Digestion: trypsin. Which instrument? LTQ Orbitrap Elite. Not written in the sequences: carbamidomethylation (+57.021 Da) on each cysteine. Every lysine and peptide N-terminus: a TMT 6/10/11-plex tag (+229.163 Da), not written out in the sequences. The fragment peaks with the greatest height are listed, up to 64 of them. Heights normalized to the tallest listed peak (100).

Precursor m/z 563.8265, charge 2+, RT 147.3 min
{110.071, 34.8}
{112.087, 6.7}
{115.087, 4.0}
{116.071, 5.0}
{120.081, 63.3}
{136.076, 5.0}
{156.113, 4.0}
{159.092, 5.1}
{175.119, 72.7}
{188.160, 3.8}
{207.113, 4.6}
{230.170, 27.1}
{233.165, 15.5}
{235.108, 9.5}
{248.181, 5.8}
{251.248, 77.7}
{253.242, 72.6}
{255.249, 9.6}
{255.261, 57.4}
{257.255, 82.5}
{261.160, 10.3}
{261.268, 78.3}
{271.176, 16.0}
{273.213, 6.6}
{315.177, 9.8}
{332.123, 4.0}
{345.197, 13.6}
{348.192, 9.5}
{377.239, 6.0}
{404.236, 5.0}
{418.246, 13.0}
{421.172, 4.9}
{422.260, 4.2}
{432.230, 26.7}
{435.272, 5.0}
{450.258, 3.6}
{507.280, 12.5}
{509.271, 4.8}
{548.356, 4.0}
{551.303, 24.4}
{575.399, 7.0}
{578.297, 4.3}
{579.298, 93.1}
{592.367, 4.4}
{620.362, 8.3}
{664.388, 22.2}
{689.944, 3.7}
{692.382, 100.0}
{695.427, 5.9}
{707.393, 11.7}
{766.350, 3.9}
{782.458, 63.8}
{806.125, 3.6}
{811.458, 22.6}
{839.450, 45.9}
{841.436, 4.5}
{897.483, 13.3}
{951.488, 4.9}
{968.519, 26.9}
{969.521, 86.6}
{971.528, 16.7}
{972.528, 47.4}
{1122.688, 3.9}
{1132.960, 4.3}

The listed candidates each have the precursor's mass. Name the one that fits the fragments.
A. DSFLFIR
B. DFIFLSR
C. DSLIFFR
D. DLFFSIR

Choice A (DSFLFIR).

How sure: 98%
Ion assignments: b4 = 692.38 | b3 = 579.30 | y1 = 175.12 | y6 = 782.46 | F immonium = 120.08 | b5 = 839.45 | tag ion = 230.17 | b2 = 432.23 | a3 = 551.30 | a5 = 811.46 | a4 = 664.39 | y2-NH3 = 271.18 | b1 = 345.20 | y3-NH3 = 418.25 | internal-SFL = 348.19 | R-NH3 immonium = 112.09 | y5 = 695.43 | y3 = 435.27 | a2 = 404.24 | y4 = 548.36